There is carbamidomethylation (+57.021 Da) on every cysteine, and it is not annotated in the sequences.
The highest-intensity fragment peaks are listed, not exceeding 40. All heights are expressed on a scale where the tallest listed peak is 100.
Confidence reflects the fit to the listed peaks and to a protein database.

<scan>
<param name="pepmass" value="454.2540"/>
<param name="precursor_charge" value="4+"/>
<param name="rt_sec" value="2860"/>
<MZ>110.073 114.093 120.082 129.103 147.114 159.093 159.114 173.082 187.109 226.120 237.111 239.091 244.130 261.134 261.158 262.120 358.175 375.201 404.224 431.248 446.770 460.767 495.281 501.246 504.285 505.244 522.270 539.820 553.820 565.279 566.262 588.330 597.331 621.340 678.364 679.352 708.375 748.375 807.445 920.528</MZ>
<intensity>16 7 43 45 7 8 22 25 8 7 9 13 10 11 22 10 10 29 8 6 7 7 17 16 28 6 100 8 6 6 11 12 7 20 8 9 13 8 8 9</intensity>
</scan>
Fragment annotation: {"y1 +K": 147.114, "y2 +N": 261.158, "y3 +N": 375.201, "y4 +F": 522.270, "y5 +V": 621.340, "y6 +S": 708.375, "b7": 807.445, "b7++": 404.224, "b8 +L": 920.528, "b8++": 460.767, "b9++ +S": 504.285, "b10++ +V": 553.820, "b11++ +S": 597.331, "y1-H2O": 129.103, "y2-NH3": 244.130, "y3-NH3": 358.175, "y4-NH3": 505.244, "b9-H2O++": 495.281, "b11-H2O++": 588.330, "int(SV-CO)": 159.114, "int(SV)": 187.109, "int(FN)": 262.120, "imm H": 110.073, "imm F": 120.082}
Proposed sequence: LKDIEHALSVSVFNNK (0.99)
PTMs: none; Precursor mass error: +7.4 ppm; From protein: Torsin-1A (TOR1A, O14656); Location: 233-248; Organism: Homo sapiens; Measured neutral mass: 1812.987 Da

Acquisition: Biological source: Homo sapiens. For digestion, trypsin was used. The fragments were produced by HCD.